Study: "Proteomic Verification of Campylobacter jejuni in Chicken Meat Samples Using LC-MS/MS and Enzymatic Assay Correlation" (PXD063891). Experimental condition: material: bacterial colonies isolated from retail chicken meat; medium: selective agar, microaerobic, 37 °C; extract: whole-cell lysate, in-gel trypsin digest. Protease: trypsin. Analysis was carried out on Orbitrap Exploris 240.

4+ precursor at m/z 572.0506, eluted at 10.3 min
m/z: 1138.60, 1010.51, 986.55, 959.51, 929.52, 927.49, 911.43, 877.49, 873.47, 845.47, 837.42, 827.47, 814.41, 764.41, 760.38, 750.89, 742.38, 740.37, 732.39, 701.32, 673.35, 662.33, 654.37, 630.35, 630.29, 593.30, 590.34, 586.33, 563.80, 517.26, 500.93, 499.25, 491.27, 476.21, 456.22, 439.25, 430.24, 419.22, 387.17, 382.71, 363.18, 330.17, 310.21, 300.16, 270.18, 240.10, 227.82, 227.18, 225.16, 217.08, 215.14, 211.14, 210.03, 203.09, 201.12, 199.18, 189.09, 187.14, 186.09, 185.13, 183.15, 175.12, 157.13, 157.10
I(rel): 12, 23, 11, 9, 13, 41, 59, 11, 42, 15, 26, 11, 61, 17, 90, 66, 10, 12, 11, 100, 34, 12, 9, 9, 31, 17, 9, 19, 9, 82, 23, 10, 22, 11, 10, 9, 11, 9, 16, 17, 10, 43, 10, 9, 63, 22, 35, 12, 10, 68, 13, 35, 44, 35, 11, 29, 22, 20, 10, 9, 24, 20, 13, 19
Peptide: EQFAPLVPGAHKVPNTNFYR
Chance of being right: 0.90
Mods: none
Elemental formula: C106H157N29O28
Precursor mass error: -0.9 ppm
Explained intensity: 18%
Bond coverage: 7 of 19
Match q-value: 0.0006
Precursor neutral mass: 2284.173 Da
Fragment assignments: [(175.12, "y1"), (240.10, "b2-H2O"), (387.17, "b3-H2O"), (456.22, "y7 2+"), (476.21, "b4"), (491.27, "b14 3+"), (500.93, "y13 3+"), (742.38, "y13-NH3 2+"), (750.89, "y13 2+"), (911.43, "y7"), (1010.51, "y8"), (1138.60, "y9")]